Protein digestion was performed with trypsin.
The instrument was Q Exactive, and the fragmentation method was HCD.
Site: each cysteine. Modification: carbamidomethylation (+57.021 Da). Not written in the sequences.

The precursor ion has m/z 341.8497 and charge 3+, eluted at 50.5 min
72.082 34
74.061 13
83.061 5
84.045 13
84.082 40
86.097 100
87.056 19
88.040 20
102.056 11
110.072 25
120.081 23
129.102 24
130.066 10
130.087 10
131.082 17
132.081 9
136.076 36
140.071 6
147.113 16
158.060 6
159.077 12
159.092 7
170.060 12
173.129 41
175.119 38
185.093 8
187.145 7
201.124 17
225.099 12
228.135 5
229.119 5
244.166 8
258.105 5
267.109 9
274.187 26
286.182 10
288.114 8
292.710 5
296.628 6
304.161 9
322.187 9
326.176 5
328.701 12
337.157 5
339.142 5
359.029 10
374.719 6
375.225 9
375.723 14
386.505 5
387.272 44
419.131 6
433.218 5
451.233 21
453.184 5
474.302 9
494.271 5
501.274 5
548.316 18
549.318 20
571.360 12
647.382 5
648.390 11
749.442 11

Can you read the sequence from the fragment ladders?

Precursor at m/z 341.8497 and 3+, hence neutral mass 1022.527 Da.

y series, C-terminal end first, starting from the mass of water plus a proton (19.018):
y1 175.119: +156.101 = R
y2 274.187: +99.068 = V
y3 387.272: +113.085 = L/I
y4 474.302: +87.030 = S
y5 571.360: +97.058 = P
How far from the last y ion to MH+? 452.17 = an open gap

b ladder, starting at 1.007 for a proton, read from the N-terminus:
b 339.142: +338.135 = an open gap
b 453.184: +114.042 = N

Putting the steps together: [338.135]NPSLVR. This is not a full sequence. Each L may be isoleucine.

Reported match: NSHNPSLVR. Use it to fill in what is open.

NSH weighs 338.134, for the gap of 338.135.
Peptide mass: 1022.526 Da (calculated).

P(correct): 99%
Peak annotations: 86.10 immonium L/I | 387.27 y3 | 175.12 y1 | 72.08 immonium V | 274.19 y2 | 110.07 immonium H | 87.06 a1 | 571.36 y5 | 286.18 y5^2+ | 474.30 y4 | 267.11 b5-17^2+ | 339.14 b3 | 453.18 b4